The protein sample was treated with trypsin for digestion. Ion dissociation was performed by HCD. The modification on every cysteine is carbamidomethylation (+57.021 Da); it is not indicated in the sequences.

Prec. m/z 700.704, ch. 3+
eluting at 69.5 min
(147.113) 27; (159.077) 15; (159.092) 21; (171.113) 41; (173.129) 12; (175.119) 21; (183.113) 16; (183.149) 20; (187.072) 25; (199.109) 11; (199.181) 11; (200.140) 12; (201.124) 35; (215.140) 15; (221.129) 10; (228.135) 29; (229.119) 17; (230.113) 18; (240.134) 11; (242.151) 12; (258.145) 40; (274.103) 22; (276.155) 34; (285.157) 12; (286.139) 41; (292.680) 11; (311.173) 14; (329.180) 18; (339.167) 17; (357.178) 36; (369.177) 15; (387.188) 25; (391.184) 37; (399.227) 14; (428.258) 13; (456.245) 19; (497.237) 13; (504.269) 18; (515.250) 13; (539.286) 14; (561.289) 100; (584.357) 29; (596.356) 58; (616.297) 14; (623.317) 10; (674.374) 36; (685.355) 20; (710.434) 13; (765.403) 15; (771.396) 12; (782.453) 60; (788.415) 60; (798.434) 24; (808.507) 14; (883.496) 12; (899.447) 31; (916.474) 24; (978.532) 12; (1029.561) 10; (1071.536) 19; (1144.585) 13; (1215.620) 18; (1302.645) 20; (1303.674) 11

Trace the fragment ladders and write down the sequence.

Precursor at m/z 700.704 and 3+, hence neutral mass 2099.090 Da.

Starting from water plus a proton (19.018), the y series reads from the C-terminus:
y1 147.113: +128.095 = K
y2 276.155: +129.042 = E
y3 391.184: +115.029 = D
y4 504.269: +113.085 = L/I
y5 561.289: +57.020 = G
y6 674.374: +113.085 = L/I
y7 788.415: +114.041 = N
y8 916.474: +128.059 = Q
y9 1029.561: +113.087 = L/I
y10 1144.585: +115.024 = D
y11 1215.620: +71.035 = A
y12 1302.645: +87.025 = S
Subtract the last y ion from the whole peptide (MH+): 797.45 = a gap, not read here

b series, N-terminal end first, starting from the mass of a proton (1.007):
b2 171.113: +170.106 = a gap (could be A + V, or G + L/I, in either order)
b3 228.135: +57.022 = G
b4 357.178: +129.043 = E
b5 456.245: +99.067 = V
b7 685.355: +229.110 = a gap (could be Q + T, in either order)
b8 798.434: +113.079 = L/I
b? 1071.536: +273.102 = a gap (could be C(+57.02) + L/I, or S + W, in either order)

That gives {170.106}GEV{229.110}LSADLQNLGLDEK; these steps do not settle the rest. Any L could be I.

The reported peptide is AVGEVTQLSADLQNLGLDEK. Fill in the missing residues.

- AV: calculated 170.106, observed 170.106
- TQ: calculated 229.106, observed 229.110
Calculated mass 2099.075 Da; observed 2099.090 Da.

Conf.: high
Assignments:
147.113,y1+
159.077,int. SA
171.113,b2+
173.129,int. VT-CO
183.113,int. VT-H2O
187.072,int. GE
200.140,a3+
201.124,int. VT
228.135,b3+
229.119,int. EV
230.113,int. TQ
242.151,int. QL
258.145,y2-H2O+
274.103,int. SAD
276.155,y2+
285.157,int. NLG
286.139,int. VGE
329.180,y6-NH3++
339.167,b4-H2O+
357.178,b4+
387.188,int. GEVT
391.184,y3+
399.227,int. LGLD
456.245,b5+
504.269,y4+
539.286,b6-H2O+
561.289,y5+
674.374,y6+
685.355,b7+
771.396,y7-NH3+
788.415,y7+
798.434,b8+
899.447,y8-NH3+
916.474,y8+
1029.561,y9+
1071.536,b11+
1144.585,y10+
1215.620,y11+
1302.645,y12+